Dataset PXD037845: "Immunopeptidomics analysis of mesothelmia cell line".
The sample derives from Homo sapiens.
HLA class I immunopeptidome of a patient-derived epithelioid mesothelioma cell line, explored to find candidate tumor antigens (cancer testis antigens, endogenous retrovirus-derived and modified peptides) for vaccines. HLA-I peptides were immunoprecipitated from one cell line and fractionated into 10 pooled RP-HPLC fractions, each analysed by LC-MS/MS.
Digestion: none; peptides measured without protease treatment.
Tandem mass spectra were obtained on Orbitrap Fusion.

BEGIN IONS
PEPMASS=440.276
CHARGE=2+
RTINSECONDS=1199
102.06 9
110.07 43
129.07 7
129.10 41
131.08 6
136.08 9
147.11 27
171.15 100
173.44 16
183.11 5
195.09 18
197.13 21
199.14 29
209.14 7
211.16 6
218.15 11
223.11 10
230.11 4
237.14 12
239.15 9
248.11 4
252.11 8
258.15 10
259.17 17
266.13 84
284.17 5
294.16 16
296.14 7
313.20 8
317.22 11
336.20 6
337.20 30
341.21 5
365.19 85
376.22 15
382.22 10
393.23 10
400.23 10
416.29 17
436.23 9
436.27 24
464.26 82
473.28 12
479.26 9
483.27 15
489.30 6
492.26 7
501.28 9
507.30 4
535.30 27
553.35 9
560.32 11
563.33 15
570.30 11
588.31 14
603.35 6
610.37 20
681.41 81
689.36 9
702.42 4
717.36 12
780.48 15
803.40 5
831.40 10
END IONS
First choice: VVAGHVVAK
Estimated confidence: 0.99
Share of listed intensity explained: 66%
From protein: Protocadherin alpha-10 (PCDHA10, Q9Y5I2)
Measured neutral mass: 878.537 Da
Peak assignments: y1 (147.11); y2 (218.15); y3 (317.22); y4 (416.29); y5 (553.35); y6 (610.37); y7 (681.41); y7^2 (341.21); y8 (780.48); b2 (199.14); b5 (464.26); b6 (563.33); y1-H2O (129.10); a2 (171.15); a5 (436.27); internal AG (129.07); internal GH (195.09); internal HV-CO (209.14); internal HV (237.14); internal AGH (266.13); internal GHV (294.16); internal HVV (336.20); internal VAGH (365.19); internal GHVV (393.23); H immonium (110.07)